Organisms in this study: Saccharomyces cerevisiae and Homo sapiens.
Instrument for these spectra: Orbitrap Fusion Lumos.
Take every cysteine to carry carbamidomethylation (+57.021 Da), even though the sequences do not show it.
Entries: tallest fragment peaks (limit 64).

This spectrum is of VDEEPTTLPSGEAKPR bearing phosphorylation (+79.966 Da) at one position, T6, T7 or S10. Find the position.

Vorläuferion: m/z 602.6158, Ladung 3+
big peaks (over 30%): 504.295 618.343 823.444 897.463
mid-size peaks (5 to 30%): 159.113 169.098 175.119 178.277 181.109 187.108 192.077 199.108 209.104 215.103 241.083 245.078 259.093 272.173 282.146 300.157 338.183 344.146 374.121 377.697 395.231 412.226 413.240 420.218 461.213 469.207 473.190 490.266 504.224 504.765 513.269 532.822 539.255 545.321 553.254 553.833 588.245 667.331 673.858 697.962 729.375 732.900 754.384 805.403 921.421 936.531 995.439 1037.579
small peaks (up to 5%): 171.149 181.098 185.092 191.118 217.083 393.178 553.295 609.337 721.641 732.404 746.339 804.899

The modified site is S10, giving VDEEPTTLPS[Phospho]GEAKPR. A fit to y8²⁺ at 461.213 and y8 at 921.421 is obtained with S10 and not with T7. The signal assigned to y8²⁺ at 461.213 and y8 at 921.421 is compatible with S10 and not with T6.

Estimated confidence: firm, 99%
Ion assignments: 175.119 y1 | 272.173 y2 | 921.421 y8 | 461.213 y8²⁺ | 667.331 y12²⁺ | 215.103 b2 | 344.146 b3 | 473.190 b4 | 823.444 y8-H3PO4 | 412.226 y8-H3PO4²⁺ | 936.531 y9-H3PO4 | 1037.579 y10-H3PO4 | 618.343 y12-H3PO4²⁺ | 804.899 y15-H3PO4²⁺ | 187.108 a2 | 282.146 PTT-H2O internal | 300.157 PTT internal | 374.121 DEE internal | 413.240 PTTL internal | 805.403 y15-H3PO4²⁺ isotope